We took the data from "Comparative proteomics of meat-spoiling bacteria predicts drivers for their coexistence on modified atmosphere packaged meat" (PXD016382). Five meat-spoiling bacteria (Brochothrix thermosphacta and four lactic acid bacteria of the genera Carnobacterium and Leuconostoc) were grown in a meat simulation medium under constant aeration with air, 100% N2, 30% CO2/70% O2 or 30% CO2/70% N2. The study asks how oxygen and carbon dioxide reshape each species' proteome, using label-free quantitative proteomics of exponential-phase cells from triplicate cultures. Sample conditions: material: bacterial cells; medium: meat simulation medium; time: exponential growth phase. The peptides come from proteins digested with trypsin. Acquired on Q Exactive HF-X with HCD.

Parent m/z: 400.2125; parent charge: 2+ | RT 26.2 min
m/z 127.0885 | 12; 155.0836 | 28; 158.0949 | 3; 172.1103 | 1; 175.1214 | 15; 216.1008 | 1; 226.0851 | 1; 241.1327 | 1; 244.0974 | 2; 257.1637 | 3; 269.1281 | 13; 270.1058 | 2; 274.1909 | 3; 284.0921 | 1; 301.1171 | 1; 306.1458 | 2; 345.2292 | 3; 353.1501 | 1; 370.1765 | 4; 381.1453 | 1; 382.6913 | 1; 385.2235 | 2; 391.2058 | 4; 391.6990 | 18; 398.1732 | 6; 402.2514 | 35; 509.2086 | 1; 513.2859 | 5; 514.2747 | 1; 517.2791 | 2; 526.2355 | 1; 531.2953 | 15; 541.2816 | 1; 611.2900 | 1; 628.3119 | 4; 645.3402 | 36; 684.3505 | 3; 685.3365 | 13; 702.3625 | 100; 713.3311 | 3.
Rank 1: NDPQAVR
Probability correct: 0.90
Modifications: none
Chemical formula: C32H54N12O12
Share of listed intensity explained: 15%
Backbone bonds with an ion: 3 of 6
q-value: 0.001
Species: Carnobacterium maltaromaticum
Precursor neutral mass: 798.410 Da
Residues whose order the peaks leave open: N1-Q4
Interpreted peaks:
m/z 127.0885 | 12 <unknown>; 155.0836 | 28 <unknown>; 158.0949 | 3 <y1-NH3>; 172.1103 | 1 <unknown>; 175.1214 | 15 <y1>; 216.1008 | 1 <unknown>; 226.0851 | 1 <unknown>; 241.1327 | 1 <unknown>; 244.0974 | 2 <unknown>; 257.1637 | 3 <y2-NH3>; 269.1281 | 13 <unknown>; 270.1058 | 2 <unknown>; 274.1909 | 3 <y2>; 284.0921 | 1 <unknown>; 301.1171 | 1 <unknown>; 306.1458 | 2 <unknown>; 345.2292 | 3 <y3>; 353.1501 | 1 <unknown>; 370.1765 | 4 <unknown>; 381.1453 | 1 <unknown>; 382.6913 | 1 <unknown>; 385.2235 | 2 <unknown>; 391.2058 | 4 <parent-H2O^2+>; 391.6990 | 18 <parent-NH3^2+>; 398.1732 | 6 <unknown>; 402.2514 | 35 <unknown>; 509.2086 | 1 <b5-NH3>; 513.2859 | 5 <unknown>; 514.2747 | 1 <unknown>; 517.2791 | 2 <unknown>; 526.2355 | 1 <b5>; 531.2953 | 15 <unknown>; 541.2816 | 1 <unknown>; 611.2900 | 1 <unknown>; 628.3119 | 4 <unknown>; 645.3402 | 36 <unknown>; 684.3505 | 3 <unknown>; 685.3365 | 13 <unknown>; 702.3625 | 100 <unknown>; 713.3311 | 3 <unknown>.